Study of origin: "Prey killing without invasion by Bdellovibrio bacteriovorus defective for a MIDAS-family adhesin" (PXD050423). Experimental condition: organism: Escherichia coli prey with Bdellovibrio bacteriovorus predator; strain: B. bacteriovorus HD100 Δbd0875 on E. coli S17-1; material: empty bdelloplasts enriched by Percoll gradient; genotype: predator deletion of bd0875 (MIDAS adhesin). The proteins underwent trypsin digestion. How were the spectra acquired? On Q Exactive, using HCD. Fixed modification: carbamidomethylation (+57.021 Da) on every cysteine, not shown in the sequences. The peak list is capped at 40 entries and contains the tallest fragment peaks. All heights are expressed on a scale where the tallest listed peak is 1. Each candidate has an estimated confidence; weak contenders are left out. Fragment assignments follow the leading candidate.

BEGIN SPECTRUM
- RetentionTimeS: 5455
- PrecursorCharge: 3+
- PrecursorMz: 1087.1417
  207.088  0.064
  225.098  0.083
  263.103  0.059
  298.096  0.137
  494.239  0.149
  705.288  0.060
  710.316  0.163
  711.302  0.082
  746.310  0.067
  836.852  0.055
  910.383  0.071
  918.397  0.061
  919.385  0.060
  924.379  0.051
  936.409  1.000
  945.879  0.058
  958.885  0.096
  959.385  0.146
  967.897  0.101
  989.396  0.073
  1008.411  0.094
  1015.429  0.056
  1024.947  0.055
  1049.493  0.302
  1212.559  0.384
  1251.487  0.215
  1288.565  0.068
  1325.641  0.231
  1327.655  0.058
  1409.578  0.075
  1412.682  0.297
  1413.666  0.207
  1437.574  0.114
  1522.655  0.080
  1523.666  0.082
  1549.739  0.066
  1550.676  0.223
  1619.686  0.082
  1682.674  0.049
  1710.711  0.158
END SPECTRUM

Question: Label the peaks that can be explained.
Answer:
| m/z | ion |
|---|---|
| 494.239 | y4 |
| 710.316 | y6 +SE |
| 936.409 | y8 +PE |
| 1049.493 | y9 +L |
| 1212.559 | y10 +Y |
| 1325.641 | y11 +L |
| 1412.682 | y12 +S |
| 1549.739 | y13 +H |
| 263.103 | b2 +FD |
| 1008.411 | b8 |
| 1251.487 | b10 +EN |
| 1437.574 | b11 +W |
| 1550.676 | b12 +L |
| 1710.711 | b13 +C |
| 924.379 | b14(2+) +H |
| 967.897 | b15(2+) +S |
| 918.397 | y8-H2O |
| 919.385 | y8-NH3 |
| 958.885 | b15-H2O(2+) |
| 959.385 | b15-NH3(2+) |
| 1015.429 | b16-H2O(2+) |
| 1409.578 | a11 |
| 1522.655 | a12 |
| 207.088 | int(HS-H2O) |
| 225.098 | int(HS) |
| 298.096 | int(CH) |
| 1523.666 | a12+i |

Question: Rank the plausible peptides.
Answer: FDFPDRDDENWLCHSLYLPESESMTR
Assignment confidence: secure, 99%

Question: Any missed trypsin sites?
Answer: 1 left uncut: after R6.

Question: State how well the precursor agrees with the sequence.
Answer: The calculated m/z is 1087.1414, so the error is +0.3 ppm.

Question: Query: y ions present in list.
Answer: y4, y6, y8, y9, y10, y11, y12 and y13.

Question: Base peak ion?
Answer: m/z: 936.409 | Ion: y8 | Description: the last 8 residues (PESESMTR), charge 1+